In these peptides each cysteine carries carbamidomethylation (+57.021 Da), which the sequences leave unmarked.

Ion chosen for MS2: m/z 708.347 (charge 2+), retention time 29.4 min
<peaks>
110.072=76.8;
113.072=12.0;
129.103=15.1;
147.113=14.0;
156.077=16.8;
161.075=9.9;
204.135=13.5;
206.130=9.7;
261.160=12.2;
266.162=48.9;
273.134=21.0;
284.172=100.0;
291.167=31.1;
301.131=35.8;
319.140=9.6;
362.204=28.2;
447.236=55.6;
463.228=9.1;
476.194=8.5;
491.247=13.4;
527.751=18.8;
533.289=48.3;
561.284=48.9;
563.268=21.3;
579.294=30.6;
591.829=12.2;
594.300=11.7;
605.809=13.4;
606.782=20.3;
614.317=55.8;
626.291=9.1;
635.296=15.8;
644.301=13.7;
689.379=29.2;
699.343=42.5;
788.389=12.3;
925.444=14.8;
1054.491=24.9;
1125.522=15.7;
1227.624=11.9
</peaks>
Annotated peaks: 110.07 = immonium H; 129.10 = y1-H2O; 147.11 = y1; 161.08 = a2; 204.14 = y2; 291.17 = y3; 362.20 = y4; 463.23 = b8²⁺; 491.25 = y5; 527.75 = b9²⁺; 563.27 = b10²⁺; 605.81 = y11-NH3²⁺; 606.78 = b11²⁺; 614.32 = y11²⁺; 626.29 = b12-H2O²⁺; 635.30 = b12²⁺; 699.34 = y7; 788.39 = b7; 925.44 = b8; 1054.49 = b9; 1125.52 = b10; 1227.62 = y11
Top hit: GMPFRQAHEASGK - 99%
Matched intensity: 48% | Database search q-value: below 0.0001 | Protein: Argininosuccinate lyase (Asl, Q91YI0) | Taxon: Mus musculus | Neutral mass: 1414.679 Da | Order taken from the database: G1-M2, P3-Q6

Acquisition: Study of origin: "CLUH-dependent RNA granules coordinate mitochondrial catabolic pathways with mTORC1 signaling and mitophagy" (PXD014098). The origin of the sample is Mus musculus. Recorded for this sample: material: primary hepatocytes; genotype: liver-specific Cluh knockout. The sample was digested using trypsin. Fragmentation was carried out by HCD, with Q Exactive as the instrument.